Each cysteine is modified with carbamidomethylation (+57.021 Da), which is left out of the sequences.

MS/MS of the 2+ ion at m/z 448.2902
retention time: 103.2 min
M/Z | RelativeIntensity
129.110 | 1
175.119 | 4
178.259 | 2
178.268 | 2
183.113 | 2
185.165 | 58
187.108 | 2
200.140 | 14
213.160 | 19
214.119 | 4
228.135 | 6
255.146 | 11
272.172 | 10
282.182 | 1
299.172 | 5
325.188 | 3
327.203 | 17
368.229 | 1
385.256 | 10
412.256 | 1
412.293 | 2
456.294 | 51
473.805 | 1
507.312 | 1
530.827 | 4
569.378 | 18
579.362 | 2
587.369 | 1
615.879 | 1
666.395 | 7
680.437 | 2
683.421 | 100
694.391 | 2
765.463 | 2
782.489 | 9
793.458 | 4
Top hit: LVNIALPR
P(correct): 0.99
Not ruled out: none close
Modifications: none
Molecular formula: C41H74N12O10
Precursor mass error: +0.8 ppm
Source protein: Large ribosomal subunit protein uL5 (rplE, Q2K9K4)
Location: 109-116
Ion assignments: y1 = 175.119, y2 = 272.172, y3 = 385.256, y4 = 456.294, y5 = 569.378, y6 = 683.421, y7 = 782.489, b2 = 213.160, b3 = 327.203, y2-NH3 = 255.146, y3-NH3 = 368.229, y6-NH3 = 666.395, y7-NH3 = 765.463, a2 = 185.165, internal NI-CO = 200.140, internal VN = 214.119, internal NI = 228.135, internal ALP = 282.182, internal NIA = 299.172, internal NIAL = 412.256

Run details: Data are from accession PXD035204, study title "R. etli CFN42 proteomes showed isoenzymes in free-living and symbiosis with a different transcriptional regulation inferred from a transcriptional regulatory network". The biological source of the sample is Rhizobium etli CFN 42. Experimental condition: strain: CFN42; material: free-living cells; setting: free-living culture; time: 6 h growth; medium: minimal medium with ammonium chloride and succinate. The digesting enzyme was trypsin. Fragmentation: HCD; instrument: LTQ.